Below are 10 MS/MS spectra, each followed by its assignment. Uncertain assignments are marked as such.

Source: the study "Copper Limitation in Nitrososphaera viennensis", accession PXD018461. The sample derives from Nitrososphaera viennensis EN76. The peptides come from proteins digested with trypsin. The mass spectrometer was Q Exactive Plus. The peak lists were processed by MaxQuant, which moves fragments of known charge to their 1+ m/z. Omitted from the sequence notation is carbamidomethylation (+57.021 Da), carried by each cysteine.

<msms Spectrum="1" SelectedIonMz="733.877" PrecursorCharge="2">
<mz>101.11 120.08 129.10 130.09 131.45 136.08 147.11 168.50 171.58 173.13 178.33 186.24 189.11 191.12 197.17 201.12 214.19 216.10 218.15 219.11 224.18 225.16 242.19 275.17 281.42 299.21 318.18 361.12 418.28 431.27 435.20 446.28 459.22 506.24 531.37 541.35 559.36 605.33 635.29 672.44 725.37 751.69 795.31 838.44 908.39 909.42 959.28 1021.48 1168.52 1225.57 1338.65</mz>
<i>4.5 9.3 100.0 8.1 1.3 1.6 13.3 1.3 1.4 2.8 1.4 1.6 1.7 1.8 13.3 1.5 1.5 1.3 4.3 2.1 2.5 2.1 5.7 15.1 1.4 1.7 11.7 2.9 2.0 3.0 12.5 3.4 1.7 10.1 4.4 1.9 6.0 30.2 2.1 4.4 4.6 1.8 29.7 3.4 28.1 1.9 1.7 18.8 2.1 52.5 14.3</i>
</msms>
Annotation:
  147.11 y1 +K
  218.15 y2 +A
  275.17 y3 +G
  435.20 y4 +C
  506.24 y5 +A
  635.29 y6 +E
  795.31 y7 +C
  908.39 y8 +I
  1021.48 y9 +L
  1225.57 y11 +GF
  1338.65 y12 +L
  242.19 b2 +KL
  299.21 b3 +G
  446.28 b4 +F
  559.36 b5 +L
  672.44 b6 +I
  129.10 y1-H2O
  130.09 y1-NH3
  201.12 y2-NH3
  224.18 b2-H2O
  225.16 b2-NH3
  541.35 b5-H2O
  101.11 a1
  214.19 a2
  418.28 a4
  531.37 a5
  725.37 prec-NH3 2+
  318.18 int. LGF
  361.12 int. CEA
  431.27 int. LGFL
  120.08 Imm-F
Best match: KLGFLICEACGAK (0.99)
Modifications: only the fixed ones
Share of listed intensity explained: 83%
Bonds covered: 12 of 12
Organism: Nitrososphaera viennensis
Measured neutral mass: 1465.739 Da

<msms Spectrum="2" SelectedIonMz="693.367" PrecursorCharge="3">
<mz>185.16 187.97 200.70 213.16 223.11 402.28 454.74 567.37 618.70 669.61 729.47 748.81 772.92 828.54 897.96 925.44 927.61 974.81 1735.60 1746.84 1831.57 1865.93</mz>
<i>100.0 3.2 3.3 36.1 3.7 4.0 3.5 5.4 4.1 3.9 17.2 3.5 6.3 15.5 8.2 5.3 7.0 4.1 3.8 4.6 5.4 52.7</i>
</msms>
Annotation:
  402.28 y3 +VRK
  729.47 y6 +AQK
  828.54 y7 +V
  927.61 y8 +V
  772.92 y14 2+
  897.96 y16 2+ +SY
  1865.93 y17 +A
  213.16 b2 +VI
  185.16 a2
Best match: VIASYDNDSADVVAQKVRK (0.90)
Modifications: none
Share of listed intensity explained: 82%
Bonds covered: 7 of 18
Organism: Nitrososphaera viennensis
Measured neutral mass: 2077.079 Da

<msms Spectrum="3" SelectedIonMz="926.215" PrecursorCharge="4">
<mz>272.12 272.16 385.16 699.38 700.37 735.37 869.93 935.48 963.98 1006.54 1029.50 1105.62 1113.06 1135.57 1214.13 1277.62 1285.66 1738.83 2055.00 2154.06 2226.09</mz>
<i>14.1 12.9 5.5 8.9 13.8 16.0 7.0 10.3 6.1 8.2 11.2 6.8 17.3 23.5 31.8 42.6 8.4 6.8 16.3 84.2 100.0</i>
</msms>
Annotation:
  272.16 y4 2+
  2055.00 y17
  2154.06 y18 +V
  1113.06 y19 2+ +A
  735.37 b6
  935.48 b8 +SL
  1006.54 b9 +A
  1135.57 b10 +E
  272.12 int. AEA
Best match: SYKQDISLAEAASLAVECIYLVSEDKSSTKHMK (0.90)
Modifications: only the fixed ones
Share of listed intensity explained: 45%
Bonds covered: 8 of 32
Organism: Nitrososphaera viennensis
Measured neutral mass: 3700.831 Da

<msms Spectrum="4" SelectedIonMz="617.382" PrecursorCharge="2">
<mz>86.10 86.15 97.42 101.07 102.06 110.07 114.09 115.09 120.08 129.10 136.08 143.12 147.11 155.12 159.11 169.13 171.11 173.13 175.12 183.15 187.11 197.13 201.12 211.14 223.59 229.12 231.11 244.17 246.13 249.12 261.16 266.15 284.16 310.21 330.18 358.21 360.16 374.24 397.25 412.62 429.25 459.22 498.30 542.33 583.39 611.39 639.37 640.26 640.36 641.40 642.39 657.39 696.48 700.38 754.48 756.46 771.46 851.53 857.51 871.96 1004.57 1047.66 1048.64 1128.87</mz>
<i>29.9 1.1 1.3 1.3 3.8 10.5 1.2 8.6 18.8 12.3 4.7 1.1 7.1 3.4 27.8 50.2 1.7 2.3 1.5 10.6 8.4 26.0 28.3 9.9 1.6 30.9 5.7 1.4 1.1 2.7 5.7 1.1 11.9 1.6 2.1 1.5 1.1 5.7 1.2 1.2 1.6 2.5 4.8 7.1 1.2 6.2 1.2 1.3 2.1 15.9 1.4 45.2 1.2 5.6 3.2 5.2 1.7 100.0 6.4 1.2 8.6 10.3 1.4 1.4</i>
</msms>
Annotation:
  147.11 y1 +K
  244.17 y2 +P
  358.21 y4 +GG
  429.25 y5 +A
  542.33 y6 +I
  641.40 y7 +V
  754.48 y8 +L
  851.53 y9 +P
  1047.66 y11 +PV
  187.11 b2 +SV
  284.16 b3 +P
  129.10 y1-H2O
  266.15 b3-H2O
  159.11 a2
  310.21 int. VPL
  86.10 Imm-L/I
Best match: SVPVPLVIAGGPK (0.99)
Modifications: none
Share of listed intensity explained: 41%
Bonds covered: 10 of 12
Organism: Nitrososphaera viennensis
Measured neutral mass: 1232.749 Da

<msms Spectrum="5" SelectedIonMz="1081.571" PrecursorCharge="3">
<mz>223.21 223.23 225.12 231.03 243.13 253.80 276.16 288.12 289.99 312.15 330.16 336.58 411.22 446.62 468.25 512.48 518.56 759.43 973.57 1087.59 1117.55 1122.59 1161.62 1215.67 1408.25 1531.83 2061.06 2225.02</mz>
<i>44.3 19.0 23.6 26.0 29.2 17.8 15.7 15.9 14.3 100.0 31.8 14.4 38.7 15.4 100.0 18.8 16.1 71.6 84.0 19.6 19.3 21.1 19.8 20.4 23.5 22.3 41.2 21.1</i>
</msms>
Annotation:
  276.16 y2 +EK
  759.43 y6
  973.57 y8 +TI
  1122.59 y20 2+
  243.13 b2 +EL
  330.16 b3 +S
  225.12 b2-H2O
  312.15 b3-H2O
  411.22 b4-H2O
  468.25 b5-H2O
  288.12 int. SEA
Best match: ELSVGISEAIALADETLSNNEITINQLKEK (0.60); or none of these (0.40)
Measured neutral mass: 3241.691 Da

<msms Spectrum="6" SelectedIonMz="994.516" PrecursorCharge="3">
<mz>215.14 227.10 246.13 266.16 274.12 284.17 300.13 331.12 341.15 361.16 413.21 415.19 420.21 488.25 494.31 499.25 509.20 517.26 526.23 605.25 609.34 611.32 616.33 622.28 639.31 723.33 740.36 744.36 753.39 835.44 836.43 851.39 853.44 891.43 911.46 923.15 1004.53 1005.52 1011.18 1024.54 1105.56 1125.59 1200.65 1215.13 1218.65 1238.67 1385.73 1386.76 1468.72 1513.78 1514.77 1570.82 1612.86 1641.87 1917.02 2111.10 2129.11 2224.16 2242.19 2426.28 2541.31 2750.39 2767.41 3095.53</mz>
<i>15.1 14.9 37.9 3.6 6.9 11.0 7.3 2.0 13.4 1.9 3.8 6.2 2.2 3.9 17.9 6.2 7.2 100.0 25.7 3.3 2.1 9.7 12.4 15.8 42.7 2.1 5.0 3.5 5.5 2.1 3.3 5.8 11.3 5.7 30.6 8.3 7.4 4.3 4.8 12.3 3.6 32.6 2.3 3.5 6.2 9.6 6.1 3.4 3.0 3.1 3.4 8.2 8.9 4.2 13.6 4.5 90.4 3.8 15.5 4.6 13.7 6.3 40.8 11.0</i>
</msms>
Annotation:
  420.21 y4
  517.26 y5 +P
  616.33 y6 +V
  753.39 y7 +H
  911.46 y9 +GT
  1024.54 y10 +I
  1125.59 y11 +T
  1238.67 y12 +L
  1385.73 y13 +F
  1513.78 y14 +Q
  1570.82 y15 +G
  1641.87 y16 +A
  1917.02 y18 +FK
  2129.11 y20 +PD
  2242.19 y21 +I
  2541.31 y24 +NGQ
  2767.41 y26 +PE
  215.14 b2 +IT
  740.36 b7
  853.44 b8 +I
  499.25 y5-H2O
  2224.16 y21-H2O
  2750.39 y26-NH3
  723.33 b7-NH3
  835.44 b8-H2O
  836.43 b8-NH3
  2111.10 b20-NH3
  227.10 int. PE
  300.13 int. NGQ
  341.15 int. PEN
  413.21 int. NGQI
  488.25 int. PDFK
  526.23 int. PENGQ
  639.31 int. PENGQI
Best match: ITPENGQIPDFKAGQFLTIGTHVPSEGK (0.99)
Modifications: none
Share of listed intensity explained: 73%
Bonds covered: 17 of 27
Organism: Nitrososphaera viennensis
Measured neutral mass: 2980.526 Da

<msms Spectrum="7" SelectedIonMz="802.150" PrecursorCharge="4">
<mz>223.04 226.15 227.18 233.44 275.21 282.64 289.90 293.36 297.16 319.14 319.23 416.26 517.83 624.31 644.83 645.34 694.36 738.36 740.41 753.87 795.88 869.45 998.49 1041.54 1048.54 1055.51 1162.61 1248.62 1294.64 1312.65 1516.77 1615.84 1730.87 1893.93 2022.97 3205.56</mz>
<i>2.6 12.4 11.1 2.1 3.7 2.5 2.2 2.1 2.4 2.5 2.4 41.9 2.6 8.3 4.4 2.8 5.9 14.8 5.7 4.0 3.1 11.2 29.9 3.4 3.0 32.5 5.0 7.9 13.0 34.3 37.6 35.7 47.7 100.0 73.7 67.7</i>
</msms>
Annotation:
  416.26 y4
  644.83 y12 2+
  694.36 y13 2+ +V
  1516.77 y14 +E
  1615.84 y15 +V
  1730.87 y16 +D
  1893.93 y17 +Y
  2022.97 y18 +E
  319.14 b4
  740.41 b8
  869.45 b9 +E
  998.49 b10 +E
  1055.51 b11 +G
  1312.65 b13 +KE
  738.36 b14 2+ +Y
  795.88 b15 2+ +D
  1041.54 y10-NH3
  624.31 b7-NH3
  1294.64 b13-H2O
  3205.56 prec
  226.15 int. PK
Best match: GFGGPKPVEEGKEYDVEVTEVSRQGDGIAR (0.90)
Modifications: none
Share of listed intensity explained: 91%
Bonds covered: 13 of 29
Organism: Nitrososphaera viennensis
Measured neutral mass: 3204.571 Da

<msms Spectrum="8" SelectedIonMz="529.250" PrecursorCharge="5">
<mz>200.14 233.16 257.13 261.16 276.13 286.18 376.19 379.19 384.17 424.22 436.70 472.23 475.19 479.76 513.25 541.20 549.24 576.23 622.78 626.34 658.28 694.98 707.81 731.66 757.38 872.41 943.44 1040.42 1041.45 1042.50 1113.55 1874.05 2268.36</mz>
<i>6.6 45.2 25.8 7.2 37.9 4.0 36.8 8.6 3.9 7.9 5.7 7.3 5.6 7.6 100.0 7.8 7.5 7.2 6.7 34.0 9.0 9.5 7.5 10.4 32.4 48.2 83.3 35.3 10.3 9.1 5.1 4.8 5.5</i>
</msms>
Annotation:
  376.19 y3 +NSR
  513.25 y4 +H
  257.13 y4 2+
  626.34 y5 +I
  757.38 y6 +M
  379.19 y6 2+
  872.41 y7 +D
  436.70 y7 2+
  943.44 y8 +A
  472.23 y8 2+
  1042.50 y9 +V
  1113.55 y10 +A
  1041.45 y19 2+
  286.18 b3 +TAI
  233.16 int. IF-CO
  261.16 int. IF
  276.13 int. FQ
Best match: TAIFQGGEDRHGEMAVADMIHNSR (0.90)
Modifications: none
Share of listed intensity explained: 78%
Bonds covered: 10 of 23
Organism: Nitrososphaera viennensis
Measured neutral mass: 2641.214 Da

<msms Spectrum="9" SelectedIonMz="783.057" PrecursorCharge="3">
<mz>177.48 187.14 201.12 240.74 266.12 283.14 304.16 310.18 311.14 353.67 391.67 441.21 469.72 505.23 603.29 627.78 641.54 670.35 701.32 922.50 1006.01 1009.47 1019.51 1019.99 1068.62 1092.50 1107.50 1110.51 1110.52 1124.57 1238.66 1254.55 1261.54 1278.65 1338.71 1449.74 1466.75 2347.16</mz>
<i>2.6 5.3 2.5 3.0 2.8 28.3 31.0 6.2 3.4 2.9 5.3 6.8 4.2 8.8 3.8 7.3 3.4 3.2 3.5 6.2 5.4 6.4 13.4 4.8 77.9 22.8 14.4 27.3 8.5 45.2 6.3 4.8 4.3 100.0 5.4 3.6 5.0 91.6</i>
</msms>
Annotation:
  310.18 y2 +YK
  922.50 y7
  1124.57 y9 +SD
  1338.71 y11 +TL
  1466.75 y13 +GA
  266.12 b2 +HQ
  391.67 b6 2+
  441.21 b7 2+ +V
  469.72 b8 2+ +G
  1009.47 b9 +A
  505.23 b9 2+
  1110.51 b10 +T
  1019.51 b18 2+
  1449.74 y13-NH3
  1092.50 b10-H2O
  603.29 b11-H2O 2+
  2347.16 prec
Best match: HQRDNMVGATLSDSLRQQYK (0.90)
Modifications: none
Share of listed intensity explained: 45%
Bonds covered: 9 of 19
Organism: Nitrososphaera viennensis
Measured neutral mass: 2346.149 Da

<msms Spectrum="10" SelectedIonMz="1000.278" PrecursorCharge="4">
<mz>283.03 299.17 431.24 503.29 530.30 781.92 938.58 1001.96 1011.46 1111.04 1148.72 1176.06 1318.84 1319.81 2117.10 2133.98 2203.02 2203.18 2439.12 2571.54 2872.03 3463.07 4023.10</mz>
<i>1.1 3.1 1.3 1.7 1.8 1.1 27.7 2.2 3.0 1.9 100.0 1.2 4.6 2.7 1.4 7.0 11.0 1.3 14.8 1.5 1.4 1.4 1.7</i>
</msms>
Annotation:
  431.24 y4
  530.30 y5 +V
  938.58 y9
  1148.72 y11 +PI
  1318.84 y13 +GL
  2133.98 b20
  2439.12 b23 +SFA
  1001.96 b19-H2O 2+
  2203.02 b21-H2O
  299.17 int. LQG
Best match: YDGIIVSHGTDTMHYTASALSFALQGLPIPVVLVGAQR (0.60); or none of these (0.40)
Measured neutral mass: 3997.083 Da